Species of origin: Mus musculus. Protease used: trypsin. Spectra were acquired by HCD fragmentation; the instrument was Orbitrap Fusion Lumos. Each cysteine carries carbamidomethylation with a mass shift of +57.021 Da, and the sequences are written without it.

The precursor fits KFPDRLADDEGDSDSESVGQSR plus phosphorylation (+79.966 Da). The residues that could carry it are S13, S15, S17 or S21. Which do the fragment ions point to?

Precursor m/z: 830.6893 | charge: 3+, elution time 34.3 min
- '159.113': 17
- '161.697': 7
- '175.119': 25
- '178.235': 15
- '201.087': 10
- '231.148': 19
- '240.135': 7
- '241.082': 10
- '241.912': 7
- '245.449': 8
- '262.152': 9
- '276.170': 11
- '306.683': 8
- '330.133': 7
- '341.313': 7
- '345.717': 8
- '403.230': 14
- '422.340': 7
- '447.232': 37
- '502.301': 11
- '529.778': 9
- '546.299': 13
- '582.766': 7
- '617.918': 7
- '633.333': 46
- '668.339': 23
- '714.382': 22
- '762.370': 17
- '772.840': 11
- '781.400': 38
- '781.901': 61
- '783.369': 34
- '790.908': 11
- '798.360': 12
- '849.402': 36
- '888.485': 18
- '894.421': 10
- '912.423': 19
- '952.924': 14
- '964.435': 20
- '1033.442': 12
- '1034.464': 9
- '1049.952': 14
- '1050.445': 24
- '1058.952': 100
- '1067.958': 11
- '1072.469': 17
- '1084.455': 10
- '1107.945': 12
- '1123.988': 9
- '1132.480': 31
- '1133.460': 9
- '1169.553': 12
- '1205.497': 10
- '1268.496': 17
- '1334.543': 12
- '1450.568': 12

The peptide is KFPDRLADDEGDS(ph)DSESVGQSR; the site is S13. Placement on S13 fits y8 at 849.402 and y9 at 964.435; placement on S15 does not. On the basis of y6 at 633.333, y8 at 849.402 and y9 at 964.435, the site that fits is S13, not S17. For y4 at 447.232, y6 at 633.333 and y8 at 849.402, S13 gives a match and placement on S21 gives none.

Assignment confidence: confident, 99%
Fragment ions:
y1 175.119
y2 262.152
b2 276.170
y4 447.232
y5 546.299
y6 633.333
int(PDRLAD) 668.339
y7 762.370
y8 849.402
y18-H3PO4²⁺ 952.924
y9 964.435
y10-H3PO4 1033.442
y20-H3PO4²⁺ 1058.952
y20²⁺ 1107.945
y21-H3PO4²⁺ 1132.480
b10-H2O 1169.553
y12-H3PO4 1205.497
y13-H3PO4 1334.543